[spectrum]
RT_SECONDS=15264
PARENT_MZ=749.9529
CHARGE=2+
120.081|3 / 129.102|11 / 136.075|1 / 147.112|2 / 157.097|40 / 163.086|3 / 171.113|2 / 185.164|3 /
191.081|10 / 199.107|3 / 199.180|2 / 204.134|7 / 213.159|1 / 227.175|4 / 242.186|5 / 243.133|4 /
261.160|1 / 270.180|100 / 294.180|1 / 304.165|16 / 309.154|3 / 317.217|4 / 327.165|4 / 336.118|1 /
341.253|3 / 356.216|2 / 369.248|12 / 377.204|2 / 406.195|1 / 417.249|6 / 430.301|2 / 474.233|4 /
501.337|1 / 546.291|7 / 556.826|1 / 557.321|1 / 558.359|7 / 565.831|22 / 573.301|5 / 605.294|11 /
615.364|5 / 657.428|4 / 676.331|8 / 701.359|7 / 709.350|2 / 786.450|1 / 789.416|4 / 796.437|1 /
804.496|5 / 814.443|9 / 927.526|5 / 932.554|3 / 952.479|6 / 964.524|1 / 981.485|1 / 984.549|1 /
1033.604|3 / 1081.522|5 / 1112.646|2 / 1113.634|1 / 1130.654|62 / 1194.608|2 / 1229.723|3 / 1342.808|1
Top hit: (carb)-ILVPTQFVGAIIGK (possible) / (carb)-LLVPTQFVGAIIGK (possible)
Ion assignments, taking the likeliest candidate: 270.180 [b2] | 1130.654 [y11] | 157.097 [b1] | 565.831 [y11^2+] | 304.165 [internal FVG] | 369.248 [b3] | 129.102 [a1] | 558.359 [y6] | 204.134 [y2] | 573.301 [internal PTQFV] | 804.496 [y8] | 615.364 [y12^2+] | 242.186 [a2] | 474.233 [internal PTQF] | 227.175 [internal II] | 317.217 [y3] | 657.428 [y7] | 327.165 [internal PTQ] | 120.081 [imm(F)] | 1033.604 [y10] | 341.253 [a3] | 932.554 [y9] | 1229.723 [y12] | 199.107 [internal PT] | 309.154 [internal PTQ-18] | 185.164 [internal LV-28] | 147.112 [y1] | 430.301 [y4] | 171.113 [internal IG] | 1112.646 [y11-18] | 199.180 [internal II-28] | 1113.634 [y11-17] | 557.321 [y11-17^2+] | 501.337 [y5] | 556.826 [y11-18^2+] | 213.159 [internal LV] | 1342.808 [y13]

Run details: The material is from Homo sapiens. Conditions of this sample: material: cell line; strain: 59M. The digesting enzyme was trypsin. Fragmentation was carried out by HCD.